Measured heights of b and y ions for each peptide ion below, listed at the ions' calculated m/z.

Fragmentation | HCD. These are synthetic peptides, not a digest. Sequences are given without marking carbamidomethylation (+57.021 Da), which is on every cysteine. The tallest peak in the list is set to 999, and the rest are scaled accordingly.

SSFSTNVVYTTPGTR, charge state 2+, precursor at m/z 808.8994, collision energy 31
[
1295.659: 129 (y12)
1208.627: 177 (y11)
1107.579: 323 (y10)
993.536: 245 (y9)
894.468: 999 (y8)
822.399: 19 (b8)
795.400: 785 (y7)
723.331: 115 (b7)
632.336: 283 (y6)
624.262: 42 (b6)
531.289: 163 (y5)
430.241: 384 (y4)
409.172: 52 (b4)
322.140: 58 (b3)
175.119: 61 (y1)
175.071: 43 (b2)
]

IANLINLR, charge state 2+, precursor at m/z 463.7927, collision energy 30
[
813.494: 691 (y7)
742.457: 999 (y6)
628.414: 283 (y5)
525.340: 43 (b5)
515.330: 645 (y4)
412.255: 59 (b4)
402.246: 269 (y3)
299.171: 319 (b3)
288.203: 30 (y2)
185.128: 401 (b2)
175.119: 146 (y1)
]

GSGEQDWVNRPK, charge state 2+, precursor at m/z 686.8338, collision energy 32
[
1228.607: 71 (y10)
1171.585: 38 (y9)
1129.502: 203 (b10)
1042.543: 442 (y8)
973.401: 10 (b9)
914.484: 896 (y7)
859.358: 50 (b8)
799.457: 999 (y6)
760.290: 94 (b7)
658.323: 196 (y11^2)
614.807: 471 (y10^2)
613.781: 19 (b11^2)
613.378: 816 (y5)
586.296: 104 (y9^2)
574.210: 171 (b6)
565.255: 20 (b10^2)
521.775: 277 (y8^2)
514.310: 830 (y4)
459.183: 89 (b5)
457.746: 18 (y7^2)
400.267: 238 (y3)
331.125: 235 (b4)
244.166: 443 (y2)
202.082: 49 (b3)
147.113: 30 (y1)
145.061: 96 (b2)
]

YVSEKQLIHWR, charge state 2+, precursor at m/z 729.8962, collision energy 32
[
1295.722: 20 (y10)
1284.674: 40 (b10)
1196.653: 999 (y9)
1109.621: 189 (y8)
1098.594: 85 (b9)
980.579: 465 (y7)
961.535: 89 (b8)
852.484: 959 (y6)
848.451: 110 (b7)
735.367: 170 (b6)
724.425: 598 (y5)
648.365: 243 (y10^2)
611.341: 447 (y4)
607.309: 26 (b5)
598.830: 850 (y9^2)
555.314: 90 (y8^2)
498.257: 654 (y3)
490.793: 241 (y7^2)
479.214: 52 (b4)
426.746: 24 (y6^2)
368.187: 24 (b6^2)
361.198: 386 (y2)
350.171: 124 (b3)
263.139: 418 (b2)
175.119: 270 (y1)
]

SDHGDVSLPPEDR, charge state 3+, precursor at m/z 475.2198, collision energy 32
[
811.358: 99 (b8)
726.378: 24 (y6)
698.274: 271 (b7)
613.294: 939 (y5)
611.242: 227 (b6)
516.241: 999 (y4)
512.174: 211 (b5)
419.188: 60 (y3)
397.147: 53 (b4)
349.641: 10 (b7^2)
340.125: 84 (b3)
307.151: 910 (y5^2)
290.146: 160 (y2)
258.624: 161 (y4^2)
175.119: 283 (y1)
]